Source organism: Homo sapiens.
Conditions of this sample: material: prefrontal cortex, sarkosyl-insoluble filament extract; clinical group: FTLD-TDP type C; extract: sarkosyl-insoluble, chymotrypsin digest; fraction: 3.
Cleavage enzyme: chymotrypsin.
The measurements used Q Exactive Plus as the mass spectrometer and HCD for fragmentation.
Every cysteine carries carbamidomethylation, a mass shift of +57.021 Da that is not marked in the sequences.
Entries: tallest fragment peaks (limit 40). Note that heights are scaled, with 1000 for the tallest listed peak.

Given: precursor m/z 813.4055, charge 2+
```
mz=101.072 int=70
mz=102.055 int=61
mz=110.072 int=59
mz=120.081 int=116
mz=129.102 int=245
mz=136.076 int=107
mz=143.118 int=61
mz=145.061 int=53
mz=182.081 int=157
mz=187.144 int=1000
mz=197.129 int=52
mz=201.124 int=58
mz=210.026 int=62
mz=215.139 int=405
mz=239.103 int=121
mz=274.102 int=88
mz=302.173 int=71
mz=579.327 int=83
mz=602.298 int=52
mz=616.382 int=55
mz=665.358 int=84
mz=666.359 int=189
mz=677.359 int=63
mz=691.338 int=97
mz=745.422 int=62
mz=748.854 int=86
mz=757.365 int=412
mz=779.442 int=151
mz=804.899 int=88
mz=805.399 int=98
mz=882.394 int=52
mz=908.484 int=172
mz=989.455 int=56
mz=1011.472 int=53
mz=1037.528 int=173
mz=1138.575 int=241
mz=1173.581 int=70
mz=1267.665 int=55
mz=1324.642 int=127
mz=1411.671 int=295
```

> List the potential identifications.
{"TLSGETEELSRLAGY": 0.99}

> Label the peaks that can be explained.
imm E 102.06
imm Y 136.08
internal SG 145.06
y1 182.08
a2 187.14
b2-H2O 197.13
internal LS 201.12
b2 215.14
y2 239.10
internal SGE 274.10
b3 302.17
y5 579.33
b11(2+) 602.30
y6 666.36
y7 779.44
prec-NH3(2+) 804.90
prec-NH3(2+)+i 805.40
y8 908.48
y9 1037.53
y10 1138.58
y12 1324.64
y13 1411.67

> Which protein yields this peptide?
Calmodulin-regulated spectrin-associated protein 3 (CAMSAP3, Q9P1Y5), residues 1174 to 1188.

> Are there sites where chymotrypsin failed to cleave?
3 (after L2, L9 and L12).